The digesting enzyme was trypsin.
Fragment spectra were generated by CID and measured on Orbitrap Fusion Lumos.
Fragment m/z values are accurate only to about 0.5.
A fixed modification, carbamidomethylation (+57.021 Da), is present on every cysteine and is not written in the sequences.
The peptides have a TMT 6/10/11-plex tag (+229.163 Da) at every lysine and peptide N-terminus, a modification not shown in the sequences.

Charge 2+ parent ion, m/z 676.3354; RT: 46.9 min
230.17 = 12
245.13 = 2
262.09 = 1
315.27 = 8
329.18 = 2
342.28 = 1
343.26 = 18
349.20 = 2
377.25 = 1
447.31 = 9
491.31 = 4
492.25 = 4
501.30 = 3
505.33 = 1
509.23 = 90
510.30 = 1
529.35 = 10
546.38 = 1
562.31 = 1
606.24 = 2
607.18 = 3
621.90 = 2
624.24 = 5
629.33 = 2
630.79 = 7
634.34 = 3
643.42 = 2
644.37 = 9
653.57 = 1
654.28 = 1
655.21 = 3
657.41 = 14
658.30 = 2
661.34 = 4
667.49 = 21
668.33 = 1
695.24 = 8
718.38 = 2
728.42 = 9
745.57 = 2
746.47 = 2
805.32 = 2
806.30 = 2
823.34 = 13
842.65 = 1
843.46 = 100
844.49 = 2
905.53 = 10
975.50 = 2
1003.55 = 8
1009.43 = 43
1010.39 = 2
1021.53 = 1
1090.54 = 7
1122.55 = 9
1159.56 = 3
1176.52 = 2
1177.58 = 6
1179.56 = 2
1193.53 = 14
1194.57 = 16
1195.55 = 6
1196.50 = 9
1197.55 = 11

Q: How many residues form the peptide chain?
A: A total of 9 residues.

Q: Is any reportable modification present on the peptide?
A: Negative.

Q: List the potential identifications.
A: LWQADCSSR
Conf.: firm

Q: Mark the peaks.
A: 843.46 is b5, 509.23 is y4, 1009.43 is y8, 667.49 is precursor-H2O++, 343.26 is b1, 657.41 is b3, 823.34 is y7, 529.35 is b2, 728.42 is b4, 1003.55 is b6, 315.27 is a1, 695.24 is y6, 1090.54 is b7, 1177.58 is b8, 624.24 is y5, 492.25 is y4-NH3, 491.31 is y4-H2O, 1159.56 is b8-H2O, 501.30 is a2, 607.18 is y5-NH3, 975.50 is a6, 806.30 is y7-NH3, 658.30 is b3 isotope, 629.33 is a3, 844.49 is b5 isotope, 1010.39 is y8 isotope, 245.13 is y2-NH3, 349.20 is y3, 510.30 is y4 isotope

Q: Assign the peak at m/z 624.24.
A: Ion: y5. m/z: 624.24. Corresponds to the last 5 residues (DCSSR), charge 1+.

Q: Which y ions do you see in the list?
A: y3, y4, y5, y6, y7 and y8.

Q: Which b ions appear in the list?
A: b1, b2, b3, b4, b5, b6, b7 and b8.

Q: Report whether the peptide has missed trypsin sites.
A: No.